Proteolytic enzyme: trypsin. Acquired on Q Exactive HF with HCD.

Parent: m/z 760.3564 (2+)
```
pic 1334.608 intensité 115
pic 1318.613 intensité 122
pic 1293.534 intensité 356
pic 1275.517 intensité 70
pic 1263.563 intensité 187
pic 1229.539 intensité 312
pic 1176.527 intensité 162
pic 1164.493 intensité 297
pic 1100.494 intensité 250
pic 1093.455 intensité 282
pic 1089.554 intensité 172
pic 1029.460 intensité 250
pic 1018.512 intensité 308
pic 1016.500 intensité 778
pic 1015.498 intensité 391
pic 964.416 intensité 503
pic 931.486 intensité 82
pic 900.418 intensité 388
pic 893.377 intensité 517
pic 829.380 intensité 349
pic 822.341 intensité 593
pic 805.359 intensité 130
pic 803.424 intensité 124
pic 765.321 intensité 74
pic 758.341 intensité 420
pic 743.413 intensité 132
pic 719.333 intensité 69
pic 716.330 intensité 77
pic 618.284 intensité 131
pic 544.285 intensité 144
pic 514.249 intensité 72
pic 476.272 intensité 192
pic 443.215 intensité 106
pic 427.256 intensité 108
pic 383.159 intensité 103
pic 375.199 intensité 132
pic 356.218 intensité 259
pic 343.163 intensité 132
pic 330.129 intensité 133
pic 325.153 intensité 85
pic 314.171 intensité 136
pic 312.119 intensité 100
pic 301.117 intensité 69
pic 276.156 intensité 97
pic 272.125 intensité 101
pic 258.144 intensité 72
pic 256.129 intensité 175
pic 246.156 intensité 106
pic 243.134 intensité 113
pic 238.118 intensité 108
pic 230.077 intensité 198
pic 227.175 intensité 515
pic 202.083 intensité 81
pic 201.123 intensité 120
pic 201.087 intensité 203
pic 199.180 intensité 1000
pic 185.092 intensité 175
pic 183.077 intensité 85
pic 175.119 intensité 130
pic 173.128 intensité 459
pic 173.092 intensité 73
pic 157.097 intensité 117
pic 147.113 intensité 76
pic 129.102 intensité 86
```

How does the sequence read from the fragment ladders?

Precursor m/z 760.3564 at 2+ works out to 1518.698 Da neutral mass.

y ions, from the C-terminus, starting at water plus a proton (19.018):
y1 175.119: +156.101 = R
y2 246.156: +71.037 = A
y3 375.199: +129.043 = E
y5 618.284: +243.085 = a gap consistent with D + Q, or E + N, or G + W
y6 765.321: +147.037 = M(+15.99)
y7 822.341: +57.020 = G
y8 893.377: +71.036 = A
y9 964.416: +71.039 = A
y10 1093.455: +129.039 = E
y11 1164.493: +71.038 = A
y12 1293.534: +129.041 = E
Remainder from the last y ion to MH+: 226.17 = perhaps L/I + L/I

b-ion ladder, read starting at the N-terminus, from a single proton (1.007):
b2 227.175: +226.168 = perhaps L/I + L/I
b3 356.218: +129.043 = E
b4 427.256: +71.038 = A

Reading, N- to C-terminus: <226.168>EAEAAGM(ox)<243.085>EAR (unresolved stretches are given as masses).

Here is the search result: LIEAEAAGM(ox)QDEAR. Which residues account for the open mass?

- LI: calculated 226.168, observed 226.168
- QD: calculated 243.086, observed 243.085
Whole peptide: calculated 1518.698 Da, measured 1518.698.

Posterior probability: 0.99
Annotated peaks:
175.119 → y1
199.180 → a2
227.175 → b2
246.156 → y2
272.125 → int. AEA
312.119 → int. EAE-H2O
314.171 → int. IEA
330.129 → int. EAE
343.163 → int. AEAA
356.218 → b3
375.199 → y3
427.256 → b4
443.215 → int. IEAE
618.284 → y5
758.341 → y7-CH4SO
765.321 → y6
822.341 → y7
829.380 → y8-CH4SO
893.377 → y8
900.418 → y9-CH4SO
964.416 → y9
1029.460 → y10-CH4SO
1093.455 → y10
1100.494 → y11-CH4SO
1164.493 → y11
1229.539 → y12-CH4SO
1275.517 → y12-H2O
1293.534 → y12